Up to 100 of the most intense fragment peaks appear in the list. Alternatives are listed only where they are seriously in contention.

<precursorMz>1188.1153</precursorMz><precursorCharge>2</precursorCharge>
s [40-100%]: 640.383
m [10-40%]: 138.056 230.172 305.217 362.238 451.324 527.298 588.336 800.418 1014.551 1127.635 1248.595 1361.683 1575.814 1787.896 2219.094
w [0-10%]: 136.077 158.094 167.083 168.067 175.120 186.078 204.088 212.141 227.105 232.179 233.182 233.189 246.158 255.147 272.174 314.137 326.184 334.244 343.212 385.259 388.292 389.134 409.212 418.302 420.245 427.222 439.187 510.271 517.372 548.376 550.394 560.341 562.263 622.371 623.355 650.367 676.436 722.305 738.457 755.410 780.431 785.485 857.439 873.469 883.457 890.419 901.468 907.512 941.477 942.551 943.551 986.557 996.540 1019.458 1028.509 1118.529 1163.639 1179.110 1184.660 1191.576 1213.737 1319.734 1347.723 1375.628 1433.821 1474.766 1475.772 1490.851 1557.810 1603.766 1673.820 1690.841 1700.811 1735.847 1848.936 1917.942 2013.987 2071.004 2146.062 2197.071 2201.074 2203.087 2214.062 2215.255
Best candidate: [TMTpro]-GPEPDTIIGYSGEDLPSAPR
Chance of being right: 0.99
Modified residues: a TMTpro tag on the N-terminus
Molecular formula: C98[13C]7H164N24[15N]2O36
Theoretical neutral mass: 2374.1977 Da
Precursor mass error: +7.7 ppm
Backbone bonds with an ion: 16 of 19
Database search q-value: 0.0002
From protein: Neurofascin (Nfasc, Q810U3)
Precursor neutral mass: 2374.216 Da
Annotation: immonium Y at 136.08, y1-NH3 at 158.09, y1 at 175.12, internal-PE at 227.11, y2-NH3 at 255.15, y2 at 272.17, tag ion at 305.22, internal-PDT at 314.14, y3-NH3 at 326.18, a1 at 334.24, y3 at 343.21, b1 at 362.24, internal-SGED at 389.13, internal-PDTI at 427.22, internal-PEPD at 439.19, y5-NH3 at 510.27, y5 at 527.30, a3 at 560.34, b3 at 588.34, y6-H2O at 622.37, y6-NH3 at 623.36, y6 at 640.38, y7 at 755.41, b5 at 800.42, a6 at 873.47, b6-H2O at 883.46, b6 at 901.47, y9 at 941.48, a7 at 986.56, b7-H2O at 996.54, b7 at 1014.55, y10 at 1028.51, b8 at 1127.64, prec-H2O 2+ at 1179.11, b9 at 1184.66, y11 at 1191.58, y12 at 1248.60, a10 at 1319.73, b10 at 1347.72, y13 at 1361.68, y14 at 1474.77, y14 iso1 at 1475.77, y15-H2O at 1557.81, y15 at 1575.81, y16-NH3 at 1673.82, y16 at 1690.84, b14 at 1735.85, y17 at 1787.90, b15 at 1848.94, y19 at 2013.99

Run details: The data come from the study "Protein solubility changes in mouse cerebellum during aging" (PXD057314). The sample analysed here came from Mus musculus. Sample conditions: run type: fraction series; material: cerebellum; fraction: 42. Protein cleavage by trypsin. Mass spectrometer Orbitrap Exploris 480, fragmentation HCD.